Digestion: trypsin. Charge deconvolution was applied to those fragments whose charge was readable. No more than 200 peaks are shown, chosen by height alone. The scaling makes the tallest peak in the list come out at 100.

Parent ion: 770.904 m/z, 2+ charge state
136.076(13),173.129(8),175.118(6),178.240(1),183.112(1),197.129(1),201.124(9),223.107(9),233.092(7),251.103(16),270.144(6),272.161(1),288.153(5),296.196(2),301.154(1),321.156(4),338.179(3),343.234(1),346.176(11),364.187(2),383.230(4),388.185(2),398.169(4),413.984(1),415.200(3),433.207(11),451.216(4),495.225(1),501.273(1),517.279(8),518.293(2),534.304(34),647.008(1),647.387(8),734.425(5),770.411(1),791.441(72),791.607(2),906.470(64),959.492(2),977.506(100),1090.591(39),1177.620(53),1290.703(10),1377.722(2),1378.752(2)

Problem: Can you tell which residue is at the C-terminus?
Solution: R, arginine.

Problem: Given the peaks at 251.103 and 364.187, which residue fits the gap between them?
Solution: A residue mass of 113.084, that of leucine or isoleucine (L/I), matches the observed gap of 113.084.

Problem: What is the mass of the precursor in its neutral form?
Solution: With 1.00728 as the proton mass, (m/z − 1.00728) × 2 = 1539.793 Da.

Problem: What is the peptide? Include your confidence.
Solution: YSLSLADGSLPVYR 99%

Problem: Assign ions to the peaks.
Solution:
136.076 Y immonium
173.129 SL-CO internal
175.118 y1
183.112 SL-H2O internal
197.129 PV internal
201.124 SL internal
223.107 a2
233.092 b2-H2O
251.103 b2
270.144 SLS-H2O internal
272.161 SLA internal
288.153 SLS internal
321.156 y2-NH3
338.179 y2
346.176 b3-H2O
364.187 b3
433.207 b4-H2O
451.216 b4
517.279 y4-NH3
534.304 y4
647.387 y5
734.425 y6
791.441 y7
906.470 y8
959.492 y9-H2O
977.506 y9
1090.591 y10
1177.620 y11
1290.703 y12